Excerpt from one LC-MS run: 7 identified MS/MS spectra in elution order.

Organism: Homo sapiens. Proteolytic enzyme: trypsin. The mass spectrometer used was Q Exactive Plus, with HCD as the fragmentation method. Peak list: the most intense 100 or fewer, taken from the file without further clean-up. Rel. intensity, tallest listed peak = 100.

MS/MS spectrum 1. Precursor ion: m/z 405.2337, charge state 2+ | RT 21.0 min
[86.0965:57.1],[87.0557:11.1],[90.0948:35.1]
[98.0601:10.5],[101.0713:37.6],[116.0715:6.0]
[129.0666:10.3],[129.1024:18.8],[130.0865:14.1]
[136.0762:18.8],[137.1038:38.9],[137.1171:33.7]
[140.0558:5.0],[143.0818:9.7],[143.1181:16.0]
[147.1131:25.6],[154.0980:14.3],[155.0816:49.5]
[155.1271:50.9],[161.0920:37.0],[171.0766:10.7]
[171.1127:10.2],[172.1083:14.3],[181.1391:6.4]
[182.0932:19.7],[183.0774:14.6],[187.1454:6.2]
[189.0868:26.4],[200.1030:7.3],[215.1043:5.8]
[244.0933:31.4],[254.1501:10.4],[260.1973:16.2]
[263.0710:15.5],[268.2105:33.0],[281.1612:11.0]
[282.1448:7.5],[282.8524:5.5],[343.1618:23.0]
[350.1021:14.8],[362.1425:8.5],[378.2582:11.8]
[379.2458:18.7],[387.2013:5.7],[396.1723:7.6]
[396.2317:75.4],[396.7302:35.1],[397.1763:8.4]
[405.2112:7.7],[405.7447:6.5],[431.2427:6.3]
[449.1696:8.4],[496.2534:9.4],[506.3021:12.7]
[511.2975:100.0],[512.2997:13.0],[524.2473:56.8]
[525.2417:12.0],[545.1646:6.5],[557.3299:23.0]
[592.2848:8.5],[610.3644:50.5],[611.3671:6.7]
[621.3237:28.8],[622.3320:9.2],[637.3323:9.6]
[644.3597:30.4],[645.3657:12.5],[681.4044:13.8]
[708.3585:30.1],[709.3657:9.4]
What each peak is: 155.13 is y_1, 268.21 is y_2, 511.30 is y_4, 610.36 is y_5, 681.40 is y_6, 200.10 is b_2, 137.12 is y_1-H2O, 378.26 is y_3-H2O, 379.25 is y_3-NH3, 182.09 is b_2-H2O, 183.08 is b_2-NH3, 281.16 is b_3-H2O, 282.14 is b_3-NH3, 397.18 is b_4-NH3, 524.25 is b_5-H2O, 637.33 is b_6-H2O, 101.07 is a_1, 172.11 is a_2, 396.23 is parent-H2O++, 143.12 is internal AV-CO, 171.11 is internal AV, 215.10 is internal VD, 244.09 is internal DQ, 343.16 is internal VDQ, 86.10 is imm. L/I, 396.73 is parent-H2O++ isotope, 512.30 is y_4 isotope, 611.37 is y_5 isotope
Candidates:
- QAVDQIK[Label:13C(6)15N(2)] (99%)
Calculated mass: 808.4534 Da | Precursor mass error: -0.7 ppm

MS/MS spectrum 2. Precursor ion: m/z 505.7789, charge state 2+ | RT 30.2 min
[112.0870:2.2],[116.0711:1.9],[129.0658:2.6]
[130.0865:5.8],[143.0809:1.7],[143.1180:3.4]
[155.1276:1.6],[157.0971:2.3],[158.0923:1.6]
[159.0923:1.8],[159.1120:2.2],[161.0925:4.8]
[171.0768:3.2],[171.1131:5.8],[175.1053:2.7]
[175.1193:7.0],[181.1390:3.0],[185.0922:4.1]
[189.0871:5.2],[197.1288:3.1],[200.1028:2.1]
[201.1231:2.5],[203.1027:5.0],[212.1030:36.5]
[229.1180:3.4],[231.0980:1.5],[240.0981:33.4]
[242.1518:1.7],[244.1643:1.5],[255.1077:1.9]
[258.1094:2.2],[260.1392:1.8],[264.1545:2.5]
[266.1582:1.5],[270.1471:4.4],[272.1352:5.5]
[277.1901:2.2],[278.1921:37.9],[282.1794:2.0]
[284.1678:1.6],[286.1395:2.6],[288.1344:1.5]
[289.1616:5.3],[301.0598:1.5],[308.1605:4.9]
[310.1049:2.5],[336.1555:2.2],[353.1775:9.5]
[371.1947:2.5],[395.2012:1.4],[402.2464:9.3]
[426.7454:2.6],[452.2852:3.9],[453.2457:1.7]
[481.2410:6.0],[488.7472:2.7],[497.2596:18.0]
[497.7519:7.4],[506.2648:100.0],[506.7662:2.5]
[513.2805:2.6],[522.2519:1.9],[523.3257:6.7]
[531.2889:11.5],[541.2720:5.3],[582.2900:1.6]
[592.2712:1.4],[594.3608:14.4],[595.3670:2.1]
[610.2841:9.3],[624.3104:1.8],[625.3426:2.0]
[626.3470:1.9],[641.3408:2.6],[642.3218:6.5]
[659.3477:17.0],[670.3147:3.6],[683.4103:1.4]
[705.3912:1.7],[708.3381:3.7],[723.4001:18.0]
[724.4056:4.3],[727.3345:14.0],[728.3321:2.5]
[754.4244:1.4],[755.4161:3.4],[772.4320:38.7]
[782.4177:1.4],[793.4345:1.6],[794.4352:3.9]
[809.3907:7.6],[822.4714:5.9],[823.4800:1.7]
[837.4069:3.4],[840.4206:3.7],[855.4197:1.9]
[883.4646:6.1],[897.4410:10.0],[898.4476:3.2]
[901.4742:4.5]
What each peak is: 282.18 is y_2, 452.29 is y_4, 523.33 is y_5, 594.36 is y_6, 723.40 is y_7, 822.47 is y_8, 189.09 is b_2, 705.39 is y_7-H2O, 171.08 is b_2-H2O, 270.15 is b_3-H2O, 161.09 is a_2, 595.37 is y_6 isotope, 724.41 is y_7 isotope, 823.48 is y_8 isotope
Candidates:
- TSVEAAVAPR[Label:13C(6)15N(4)] (99%)
Calculated mass: 1009.5432 Da | Precursor mass error: +0.1 ppm

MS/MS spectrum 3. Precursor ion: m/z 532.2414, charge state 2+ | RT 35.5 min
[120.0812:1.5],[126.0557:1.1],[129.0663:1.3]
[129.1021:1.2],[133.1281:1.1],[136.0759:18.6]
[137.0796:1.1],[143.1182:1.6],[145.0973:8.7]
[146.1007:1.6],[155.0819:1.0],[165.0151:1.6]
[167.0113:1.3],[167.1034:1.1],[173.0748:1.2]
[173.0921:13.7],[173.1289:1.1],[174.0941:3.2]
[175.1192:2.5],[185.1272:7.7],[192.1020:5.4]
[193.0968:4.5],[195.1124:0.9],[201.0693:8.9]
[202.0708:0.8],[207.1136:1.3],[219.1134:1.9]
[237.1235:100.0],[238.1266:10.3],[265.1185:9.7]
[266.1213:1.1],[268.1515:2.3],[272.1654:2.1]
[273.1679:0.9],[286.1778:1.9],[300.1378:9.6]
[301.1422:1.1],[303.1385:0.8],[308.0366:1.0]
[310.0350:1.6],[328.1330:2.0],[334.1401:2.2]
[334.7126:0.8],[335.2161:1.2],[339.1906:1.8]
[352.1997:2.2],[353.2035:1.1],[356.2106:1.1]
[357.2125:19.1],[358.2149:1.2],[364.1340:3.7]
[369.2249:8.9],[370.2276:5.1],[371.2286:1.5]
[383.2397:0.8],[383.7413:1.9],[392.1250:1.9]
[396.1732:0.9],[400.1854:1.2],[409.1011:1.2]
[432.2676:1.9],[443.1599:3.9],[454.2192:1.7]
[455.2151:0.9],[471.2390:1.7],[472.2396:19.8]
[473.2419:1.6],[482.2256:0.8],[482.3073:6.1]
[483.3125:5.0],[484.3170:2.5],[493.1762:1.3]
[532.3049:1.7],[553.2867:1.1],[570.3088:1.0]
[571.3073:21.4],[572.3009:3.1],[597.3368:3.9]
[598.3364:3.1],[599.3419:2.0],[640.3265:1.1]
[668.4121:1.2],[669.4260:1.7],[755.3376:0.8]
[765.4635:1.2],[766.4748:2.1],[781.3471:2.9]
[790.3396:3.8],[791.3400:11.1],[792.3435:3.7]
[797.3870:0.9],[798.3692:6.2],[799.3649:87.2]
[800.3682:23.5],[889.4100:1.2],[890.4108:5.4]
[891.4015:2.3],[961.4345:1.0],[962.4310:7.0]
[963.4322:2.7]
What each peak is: 185.13 is y_1, 286.18 is y_2, 357.21 is y_3, 472.24 is y_4, 571.31 is y_5, 799.36 is y_6, 400.19 is y_6++, 962.43 is y_7, 265.12 is b_2, 493.18 is b_3, 455.22 is y_4-NH3, 781.35 is y_6-H2O, 237.12 is a_2, 145.10 is internal AT-CO, 155.08 is internal AT-H2O, 173.09 is internal AT, 300.14 is internal C[+125.0477]V-CO, 328.13 is internal C[+125.0477]V, 364.13 is internal YC[+125.0477]-CO, 392.13 is internal YC[+125.0477], 443.16 is internal C[+125.0477]VD, 136.08 is imm. Y, 137.08 is imm. Y isotope, 146.10 is internal AT-CO isotope, 174.09 is internal AT isotope, 238.13 is a_2 isotope, 266.12 is b_2 isotope, 301.14 is internal C[+125.0477]V-CO isotope, 358.21 is y_3 isotope, 473.24 is y_4 isotope, 800.37 is y_6 isotope, 963.43 is y_7 isotope
Candidates:
- TYC[+125.0477]VDATR[+10.0083] (90%)

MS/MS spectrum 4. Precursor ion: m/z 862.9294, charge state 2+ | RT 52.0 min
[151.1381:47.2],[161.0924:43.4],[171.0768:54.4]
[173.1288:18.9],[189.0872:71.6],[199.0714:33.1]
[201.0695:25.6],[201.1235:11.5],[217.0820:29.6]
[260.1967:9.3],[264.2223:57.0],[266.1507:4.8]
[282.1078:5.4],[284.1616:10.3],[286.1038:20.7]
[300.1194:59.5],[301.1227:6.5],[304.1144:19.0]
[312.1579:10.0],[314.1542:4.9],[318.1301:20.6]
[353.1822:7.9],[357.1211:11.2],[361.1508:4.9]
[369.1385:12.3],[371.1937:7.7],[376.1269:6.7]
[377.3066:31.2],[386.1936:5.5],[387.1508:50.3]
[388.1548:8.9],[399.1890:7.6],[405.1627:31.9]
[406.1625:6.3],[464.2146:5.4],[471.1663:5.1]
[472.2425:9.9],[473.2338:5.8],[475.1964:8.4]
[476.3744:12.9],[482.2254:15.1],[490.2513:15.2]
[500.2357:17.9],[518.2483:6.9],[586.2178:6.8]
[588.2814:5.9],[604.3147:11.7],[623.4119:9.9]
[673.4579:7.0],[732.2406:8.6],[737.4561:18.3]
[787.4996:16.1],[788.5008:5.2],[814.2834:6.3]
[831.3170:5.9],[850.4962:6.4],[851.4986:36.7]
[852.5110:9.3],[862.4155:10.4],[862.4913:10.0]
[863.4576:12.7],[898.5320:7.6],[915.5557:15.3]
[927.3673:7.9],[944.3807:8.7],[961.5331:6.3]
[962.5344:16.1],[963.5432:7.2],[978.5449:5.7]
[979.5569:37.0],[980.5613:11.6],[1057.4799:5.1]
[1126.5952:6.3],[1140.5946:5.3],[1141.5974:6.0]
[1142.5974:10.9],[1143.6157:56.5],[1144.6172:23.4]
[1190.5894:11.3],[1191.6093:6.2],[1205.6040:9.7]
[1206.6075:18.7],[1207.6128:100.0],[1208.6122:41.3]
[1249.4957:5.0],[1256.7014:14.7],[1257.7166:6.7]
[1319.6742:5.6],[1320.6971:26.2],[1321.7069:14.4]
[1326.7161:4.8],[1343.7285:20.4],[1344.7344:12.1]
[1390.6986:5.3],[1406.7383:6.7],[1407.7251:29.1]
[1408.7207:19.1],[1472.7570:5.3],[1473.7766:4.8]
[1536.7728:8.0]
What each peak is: 151.14 is y_1, 264.22 is y_2, 377.31 is y_3, 476.37 is y_4, 623.41 is y_5, 737.46 is y_6, 851.50 is y_7, 979.56 is y_8, 1207.61 is y_9, 604.31 is y_9++, 1320.70 is y_10, 1407.73 is y_11, 1536.77 is y_12, 189.09 is b_2, 318.13 is b_3, 405.16 is b_4, 518.25 is b_5, 1249.50 is b_10, 673.46 is y_6-CH4SO, 787.50 is y_7-CH4SO, 915.56 is y_8-CH4SO, 962.53 is y_8-NH3, 1143.62 is y_9-CH4SO, 1190.59 is y_9-NH3, 1256.70 is y_10-CH4SO, 1343.73 is y_11-CH4SO, 1390.70 is y_11-NH3, 171.08 is b_2-H2O, 300.12 is b_3-H2O, 387.15 is b_4-H2O, 500.24 is b_5-H2O, 161.09 is a_2, 490.25 is a_5, 173.13 is internal SL-CO, 199.07 is internal SE-H2O, 201.12 is internal SL, 217.08 is internal SE, 286.10 is internal SES-H2O, 304.11 is internal SES, 357.12 is internal C[+125.0477]Q, 376.13 is internal NNM[+15.9949], 471.17 is internal C[+125.0477]QN, 475.20 is internal NNM[+15.9949]V, 301.12 is b_3-H2O isotope, 388.15 is b_4-H2O isotope, 406.16 is b_4 isotope, 788.50 is y_7-CH4SO isotope, 963.54 is y_8-NH3 isotope, 980.56 is y_8 isotope, 1144.62 is y_9-CH4SO isotope, 1208.61 is y_9 isotope, 1321.71 is y_10 isotope, 1344.73 is y_11-CH4SO isotope, 1408.72 is y_11 isotope
Candidates:
- TSESLC[+125.0477]QNNM[+15.9949]VILK[+4.0251] (90%)

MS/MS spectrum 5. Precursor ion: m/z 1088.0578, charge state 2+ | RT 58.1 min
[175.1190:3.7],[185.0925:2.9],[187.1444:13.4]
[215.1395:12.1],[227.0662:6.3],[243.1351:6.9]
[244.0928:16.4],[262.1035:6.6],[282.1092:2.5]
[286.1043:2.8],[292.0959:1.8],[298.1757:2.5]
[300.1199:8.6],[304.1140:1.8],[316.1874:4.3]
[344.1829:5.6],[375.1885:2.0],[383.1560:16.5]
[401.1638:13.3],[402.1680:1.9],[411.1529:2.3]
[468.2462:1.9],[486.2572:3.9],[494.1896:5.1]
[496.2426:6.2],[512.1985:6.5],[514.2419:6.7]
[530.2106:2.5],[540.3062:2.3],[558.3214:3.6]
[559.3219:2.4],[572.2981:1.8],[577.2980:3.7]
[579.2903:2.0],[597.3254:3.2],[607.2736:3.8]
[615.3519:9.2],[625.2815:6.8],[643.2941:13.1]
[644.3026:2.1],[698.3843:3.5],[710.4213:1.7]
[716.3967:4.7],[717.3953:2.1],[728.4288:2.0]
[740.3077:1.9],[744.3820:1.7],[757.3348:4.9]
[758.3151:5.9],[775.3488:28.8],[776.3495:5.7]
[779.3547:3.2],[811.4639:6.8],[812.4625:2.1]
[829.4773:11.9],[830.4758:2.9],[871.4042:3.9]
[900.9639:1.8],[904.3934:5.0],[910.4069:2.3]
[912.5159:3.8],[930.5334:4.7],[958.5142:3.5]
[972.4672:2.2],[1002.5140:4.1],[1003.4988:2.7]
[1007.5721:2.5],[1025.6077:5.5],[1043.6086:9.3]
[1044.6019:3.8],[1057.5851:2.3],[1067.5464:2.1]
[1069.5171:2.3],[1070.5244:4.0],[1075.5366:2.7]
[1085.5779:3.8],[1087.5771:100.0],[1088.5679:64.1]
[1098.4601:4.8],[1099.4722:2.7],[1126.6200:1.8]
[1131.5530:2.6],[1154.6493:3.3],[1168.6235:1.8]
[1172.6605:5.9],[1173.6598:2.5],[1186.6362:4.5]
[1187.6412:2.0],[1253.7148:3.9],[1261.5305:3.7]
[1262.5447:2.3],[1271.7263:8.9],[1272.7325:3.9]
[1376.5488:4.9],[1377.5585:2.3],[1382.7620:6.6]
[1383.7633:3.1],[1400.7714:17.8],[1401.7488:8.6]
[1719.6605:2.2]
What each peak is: 262.10 is y_2, 375.19 is y_3, 775.35 is y_7, 904.39 is y_8, 215.14 is b_2, 316.19 is b_3, 615.35 is b_5, 716.40 is b_6, 829.48 is b_7, 930.53 is b_8, 1043.61 is b_9, 1172.66 is b_10, 1271.73 is b_11, 1400.77 is b_12, 900.96 is b_16++, 244.09 is y_2-H2O, 757.33 is y_7-H2O, 758.32 is y_7-NH3, 972.47 is y_17-NH3++, 298.18 is b_3-H2O, 698.38 is b_6-H2O, 811.46 is b_7-H2O, 912.52 is b_8-H2O, 1025.61 is b_9-H2O, 1154.65 is b_10-H2O, 1253.71 is b_11-H2O, 1382.76 is b_12-H2O, 187.14 is a_2, 185.09 is internal PS, 243.14 is internal LE, 282.11 is internal PSD-H2O, 286.10 is internal SDT-H2O, 300.12 is internal PSD, 304.11 is internal SDT, 344.18 is internal TLE, 643.29 is internal PSDTIE, 644.30 is internal PSDTIE isotope, 717.40 is b_6 isotope, 776.35 is y_7 isotope, 812.46 is b_7-H2O isotope, 830.48 is b_7 isotope, 1173.66 is b_10 isotope, 1272.73 is b_11 isotope, 1383.76 is b_12-H2O isotope
Candidates:
- TLTGK[GG]TITLEVEPSDTIEN (99%)
Calculated mass: 2174.0954 Da | Precursor mass error: +2.6 ppm | Peptide ends: one end was not made by the enzyme

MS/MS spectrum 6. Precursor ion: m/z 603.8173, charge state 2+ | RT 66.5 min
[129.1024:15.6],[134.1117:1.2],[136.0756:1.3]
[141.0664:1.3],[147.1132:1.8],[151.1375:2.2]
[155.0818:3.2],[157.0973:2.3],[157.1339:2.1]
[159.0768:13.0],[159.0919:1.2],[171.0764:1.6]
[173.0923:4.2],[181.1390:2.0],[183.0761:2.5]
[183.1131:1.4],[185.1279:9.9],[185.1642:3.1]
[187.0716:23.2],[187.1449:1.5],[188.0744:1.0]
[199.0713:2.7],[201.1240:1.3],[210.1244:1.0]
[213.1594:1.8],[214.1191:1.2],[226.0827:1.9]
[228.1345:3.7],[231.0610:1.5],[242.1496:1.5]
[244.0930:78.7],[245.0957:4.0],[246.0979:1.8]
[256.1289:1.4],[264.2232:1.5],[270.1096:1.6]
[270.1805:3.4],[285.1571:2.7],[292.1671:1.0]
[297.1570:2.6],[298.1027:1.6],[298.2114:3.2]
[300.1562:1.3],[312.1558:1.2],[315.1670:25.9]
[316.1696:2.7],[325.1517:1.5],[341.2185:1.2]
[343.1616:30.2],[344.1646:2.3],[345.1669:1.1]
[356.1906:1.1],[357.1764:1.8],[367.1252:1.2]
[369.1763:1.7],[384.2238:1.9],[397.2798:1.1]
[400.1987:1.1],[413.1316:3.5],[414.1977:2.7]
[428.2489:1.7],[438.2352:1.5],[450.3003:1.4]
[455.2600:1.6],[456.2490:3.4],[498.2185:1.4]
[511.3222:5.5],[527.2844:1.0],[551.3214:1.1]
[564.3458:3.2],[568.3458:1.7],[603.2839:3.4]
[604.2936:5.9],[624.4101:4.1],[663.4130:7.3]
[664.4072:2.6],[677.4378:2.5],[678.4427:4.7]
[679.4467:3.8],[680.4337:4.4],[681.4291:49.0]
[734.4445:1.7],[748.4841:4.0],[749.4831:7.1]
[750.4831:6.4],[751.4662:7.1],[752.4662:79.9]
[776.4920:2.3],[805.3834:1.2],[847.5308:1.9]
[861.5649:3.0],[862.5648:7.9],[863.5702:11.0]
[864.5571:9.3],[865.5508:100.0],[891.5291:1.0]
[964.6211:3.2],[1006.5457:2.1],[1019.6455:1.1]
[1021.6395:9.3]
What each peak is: 151.14 is y_1, 264.22 is y_2, 450.30 is y_3, 564.35 is y_4, 663.41 is y_5, 776.49 is y_6, 891.53 is y_7, 1006.55 is y_8, 134.11 is y_1-NH3, 183.08 is b_2-H2O, 298.10 is b_3-H2O, 413.13 is b_4-H2O, 173.09 is a_2, 159.09 is imm. W
Candidates:
- EADDIVNWLK[Label:2H(4)] (90%)
Calculated mass: 1205.6230 Da | Precursor mass error: -2.5 ppm

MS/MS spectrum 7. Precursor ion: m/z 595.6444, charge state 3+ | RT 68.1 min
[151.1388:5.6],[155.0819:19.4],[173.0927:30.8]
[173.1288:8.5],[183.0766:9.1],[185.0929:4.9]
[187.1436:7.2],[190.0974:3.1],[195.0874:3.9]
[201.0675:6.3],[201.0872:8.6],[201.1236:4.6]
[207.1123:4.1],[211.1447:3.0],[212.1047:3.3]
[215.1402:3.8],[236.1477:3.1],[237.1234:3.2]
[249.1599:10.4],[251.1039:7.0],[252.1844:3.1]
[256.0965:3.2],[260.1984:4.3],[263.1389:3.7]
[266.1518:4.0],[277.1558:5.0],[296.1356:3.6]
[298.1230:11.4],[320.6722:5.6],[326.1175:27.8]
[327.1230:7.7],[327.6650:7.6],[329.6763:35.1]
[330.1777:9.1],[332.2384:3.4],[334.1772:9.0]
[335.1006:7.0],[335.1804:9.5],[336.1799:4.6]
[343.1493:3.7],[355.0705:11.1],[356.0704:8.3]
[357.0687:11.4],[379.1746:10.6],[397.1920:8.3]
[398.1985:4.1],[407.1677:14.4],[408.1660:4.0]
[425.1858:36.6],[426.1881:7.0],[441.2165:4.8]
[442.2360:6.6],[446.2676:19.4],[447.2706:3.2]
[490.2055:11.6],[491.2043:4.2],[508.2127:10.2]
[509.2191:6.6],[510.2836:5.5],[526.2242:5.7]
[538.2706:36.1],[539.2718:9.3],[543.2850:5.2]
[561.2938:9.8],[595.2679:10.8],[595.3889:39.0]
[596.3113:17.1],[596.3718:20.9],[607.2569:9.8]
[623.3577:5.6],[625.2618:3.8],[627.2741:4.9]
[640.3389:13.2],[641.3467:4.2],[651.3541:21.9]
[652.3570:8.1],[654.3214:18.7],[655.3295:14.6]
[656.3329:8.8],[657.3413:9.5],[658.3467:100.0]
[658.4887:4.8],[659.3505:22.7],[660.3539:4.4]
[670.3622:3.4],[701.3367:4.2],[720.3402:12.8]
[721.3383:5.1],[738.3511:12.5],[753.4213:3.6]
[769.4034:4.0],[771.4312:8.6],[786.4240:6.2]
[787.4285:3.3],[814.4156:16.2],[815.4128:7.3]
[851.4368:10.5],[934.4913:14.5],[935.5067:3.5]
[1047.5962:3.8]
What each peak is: 151.14 is y_1, 252.18 is y_2, 446.27 is y_4, 561.29 is y_5, 658.35 is y_6, 329.68 is y_6++, 771.43 is y_7, 934.49 is y_8, 201.09 is b_2, 625.26 is b_5, 738.35 is b_6, 851.44 is b_7, 543.29 is y_5-H2O, 640.34 is y_6-H2O, 320.67 is y_6-H2O++, 753.42 is y_7-H2O, 183.08 is b_2-H2O, 607.26 is b_5-H2O, 720.34 is b_6-H2O, 173.09 is a_2, 296.14 is internal GHT, 407.17 is internal PDGH, 425.19 is internal PC[+125.0477]V, 441.22 is internal C[+125.0477]VL, 508.21 is internal PDGHT, 538.27 is internal PC[+125.0477]VL, 651.35 is internal PC[+125.0477]VLI, 814.42 is internal PC[+125.0477]VLIY, 330.18 is y_6++ isotope, 426.19 is internal PC[+125.0477]V isotope, 447.27 is y_4 isotope, 509.22 is internal PDGHT isotope, 539.27 is internal PC[+125.0477]VL isotope, 641.35 is y_6-H2O isotope, 652.36 is internal PC[+125.0477]VLI isotope, 659.35 is y_6 isotope, 660.35 is y_6 2nd isotope, 721.34 is b_6-H2O isotope, 815.41 is internal PC[+125.0477]VLIY isotope
Candidates:
- EAPC[+125.0477]VLIYIPDGHTK[+4.0251] (90%)